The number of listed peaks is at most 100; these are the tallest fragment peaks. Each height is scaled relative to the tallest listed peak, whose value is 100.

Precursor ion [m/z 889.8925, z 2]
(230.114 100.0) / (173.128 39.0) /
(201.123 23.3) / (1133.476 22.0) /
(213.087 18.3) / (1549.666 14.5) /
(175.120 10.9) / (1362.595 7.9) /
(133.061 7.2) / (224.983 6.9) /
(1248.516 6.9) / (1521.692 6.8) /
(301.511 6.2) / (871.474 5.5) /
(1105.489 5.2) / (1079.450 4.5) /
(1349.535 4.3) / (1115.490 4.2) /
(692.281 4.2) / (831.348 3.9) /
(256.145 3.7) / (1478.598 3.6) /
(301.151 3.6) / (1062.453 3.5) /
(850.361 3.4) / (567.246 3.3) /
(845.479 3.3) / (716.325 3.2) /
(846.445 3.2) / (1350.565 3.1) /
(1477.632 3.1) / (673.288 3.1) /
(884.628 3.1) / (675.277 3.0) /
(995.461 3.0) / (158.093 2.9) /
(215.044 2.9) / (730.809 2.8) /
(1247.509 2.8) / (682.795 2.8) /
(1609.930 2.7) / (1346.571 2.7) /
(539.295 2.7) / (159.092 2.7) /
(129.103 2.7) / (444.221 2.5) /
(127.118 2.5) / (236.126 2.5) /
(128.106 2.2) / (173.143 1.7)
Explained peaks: {"133.061": "y1", "159.092": "imm(W)", "173.128": "a2", "201.123": "b2", "213.087": "y2-NH3", "230.114": "y2", "301.151": "y3", "673.288": "y13-NH3^2", "716.325": "internal-PWSAHH", "730.809": "b14-H2O^2", "995.461": "b9", "1079.450": "y11", "1247.509": "y12-H2O", "1248.516": "y12-NH3", "1362.595": "y13", "1549.666": "b15"}
Candidate sequences: {"TVTDPWSAHHDSSGAPN": "firm"}
PTMs: none
Calculated mass: 1777.7656 Da
Explained intensity: 62%
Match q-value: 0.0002
Residues the ladder does not order: T1-V2, T3-D4, P5-W6, S7-H9, H10-G14

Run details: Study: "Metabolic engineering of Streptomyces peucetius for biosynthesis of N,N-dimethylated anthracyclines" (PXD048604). The sample derives from Streptomyces peucetius subsp. caesius. Digestion: trypsin. The spectra come from Q Exactive HF, and fragmentation was by HCD.